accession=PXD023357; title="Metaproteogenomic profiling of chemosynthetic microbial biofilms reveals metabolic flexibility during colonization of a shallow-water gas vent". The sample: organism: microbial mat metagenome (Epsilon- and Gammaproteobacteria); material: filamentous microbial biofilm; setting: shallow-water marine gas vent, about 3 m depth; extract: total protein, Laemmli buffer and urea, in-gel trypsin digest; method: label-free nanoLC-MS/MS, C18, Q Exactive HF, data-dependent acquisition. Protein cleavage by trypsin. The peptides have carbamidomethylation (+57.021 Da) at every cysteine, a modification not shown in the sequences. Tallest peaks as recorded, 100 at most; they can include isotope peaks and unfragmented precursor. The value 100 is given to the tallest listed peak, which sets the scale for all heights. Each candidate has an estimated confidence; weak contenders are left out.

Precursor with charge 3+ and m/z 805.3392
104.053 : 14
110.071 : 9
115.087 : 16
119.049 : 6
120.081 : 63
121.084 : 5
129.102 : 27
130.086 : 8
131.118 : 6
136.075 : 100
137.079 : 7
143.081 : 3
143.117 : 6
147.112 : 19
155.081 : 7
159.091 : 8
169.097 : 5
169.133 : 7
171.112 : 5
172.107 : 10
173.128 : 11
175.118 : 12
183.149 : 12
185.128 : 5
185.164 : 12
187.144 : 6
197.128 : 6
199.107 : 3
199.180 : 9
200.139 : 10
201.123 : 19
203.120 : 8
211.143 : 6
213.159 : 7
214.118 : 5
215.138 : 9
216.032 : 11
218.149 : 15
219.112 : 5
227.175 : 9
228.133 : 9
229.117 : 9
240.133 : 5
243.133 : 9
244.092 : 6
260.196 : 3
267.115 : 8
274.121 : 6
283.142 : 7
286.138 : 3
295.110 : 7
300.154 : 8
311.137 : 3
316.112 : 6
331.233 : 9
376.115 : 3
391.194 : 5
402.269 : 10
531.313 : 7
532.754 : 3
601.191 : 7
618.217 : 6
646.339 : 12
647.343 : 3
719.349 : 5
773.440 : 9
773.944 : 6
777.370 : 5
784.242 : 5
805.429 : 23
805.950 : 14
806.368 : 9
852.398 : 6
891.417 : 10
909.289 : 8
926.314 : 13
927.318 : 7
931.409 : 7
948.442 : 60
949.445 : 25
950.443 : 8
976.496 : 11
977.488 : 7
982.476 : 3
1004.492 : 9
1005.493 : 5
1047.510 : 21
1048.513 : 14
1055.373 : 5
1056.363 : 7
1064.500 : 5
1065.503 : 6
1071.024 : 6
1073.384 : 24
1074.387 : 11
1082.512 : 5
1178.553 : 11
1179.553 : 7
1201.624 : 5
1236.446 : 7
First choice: YDDM(ox)NEAAFYMVGNMDEAIAK
Probability: 99%
Elemental formula: C103H152N24O37S3
Theoretical neutral mass: 2412.9912 Da
Precursor error: +1.9 ppm
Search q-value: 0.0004
Precursor neutral mass: 2412.996 Da
Residues the ladder does not order: Y1-E6, N14-M15
Peaks accounted for: 136.075 immonium Y, 120.081 immonium F, 948.442 y9, 129.102 y1-H2O, 949.445 y9 M+1, 1073.384 b9, 1047.510 y10, 147.112 y1, 201.123 y2-NH3, 115.087 AA-CO internal, 218.149 y2, 104.053 immonium M, 1048.513 y10 M+1, 926.314 b8, 646.339 y6, 1074.387 b9 M+1, 1178.553 y11, 891.417 y8, 200.139 y2-H2O, 402.269 y4, 331.233 y3, 130.086 y1-NH3, 950.443 y9 M+2, 267.115 YM-CO internal, 909.289 b8-NH3, 1056.363 b9-NH3, 295.110 YM internal, 1179.553 y11 M+1, 137.079 immonium Y M+1, 1236.446 b10, 931.409 y9-NH3, 927.318 b8 M+1, 283.142 FY-CO internal, 531.313 y5, 316.112 DEA internal, 244.092 NE internal, 185.128 AI internal, 784.242 b6, 219.112 AF internal, 121.084 immonium F M+1, 1055.373 b9-H2O, 311.137 FY internal, 376.115 b3-H2O, 647.343 y6 M+1, 143.081 AA internal